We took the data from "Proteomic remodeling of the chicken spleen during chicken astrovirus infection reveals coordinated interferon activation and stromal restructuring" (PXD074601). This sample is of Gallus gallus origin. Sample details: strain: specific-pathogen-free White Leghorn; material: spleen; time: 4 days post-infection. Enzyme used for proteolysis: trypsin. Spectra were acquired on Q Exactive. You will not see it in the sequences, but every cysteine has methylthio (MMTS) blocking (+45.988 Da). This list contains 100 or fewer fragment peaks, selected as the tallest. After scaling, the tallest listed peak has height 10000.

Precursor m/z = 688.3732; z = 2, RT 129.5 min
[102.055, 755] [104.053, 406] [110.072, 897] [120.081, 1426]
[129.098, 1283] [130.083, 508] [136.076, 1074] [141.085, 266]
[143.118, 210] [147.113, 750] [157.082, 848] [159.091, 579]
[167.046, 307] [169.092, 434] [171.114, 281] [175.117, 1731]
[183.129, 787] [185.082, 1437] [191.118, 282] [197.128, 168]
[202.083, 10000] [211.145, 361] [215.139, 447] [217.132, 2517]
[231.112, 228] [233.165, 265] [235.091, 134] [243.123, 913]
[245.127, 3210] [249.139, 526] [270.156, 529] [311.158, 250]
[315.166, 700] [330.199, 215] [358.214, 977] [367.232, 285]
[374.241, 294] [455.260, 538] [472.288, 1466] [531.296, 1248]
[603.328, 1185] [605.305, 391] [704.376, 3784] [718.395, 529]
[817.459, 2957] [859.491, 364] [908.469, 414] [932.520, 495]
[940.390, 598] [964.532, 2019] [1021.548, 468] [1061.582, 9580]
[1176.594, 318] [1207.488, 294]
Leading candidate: SNIPFITMPLSR
Probability correct: 99%
Chemical formula: C62H102N16O17S | Calculated monoisotopic mass: 1374.7330 Da | Share of listed intensity explained: 67% | Cleavages seen: 8 of 11 | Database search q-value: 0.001 | Protein match: Delta-1-pyrroline-5-carboxylate synthase (ALDH18A1, A0A8V0X9K4) | Species: Gallus gallus | Measured neutral mass: 1374.732 Da | Order taken from the database: S1-N2, P9-S11
Peaks accounted for:
104.05 M immonium
120.08 F immonium
175.12 y(1)
197.13 int(IT-H2O)
202.08 b(2)
211.15 int(IP)
215.14 int(IT)
245.13 y(2)-NH3
315.17 b(3)
358.21 int(IPF)
455.26 y(4)-NH3
472.29 y(4)
531.30 y(9)^2+
603.33 y(5)
704.38 y(6)
817.46 y(7)
964.53 y(8)
1061.58 y(9)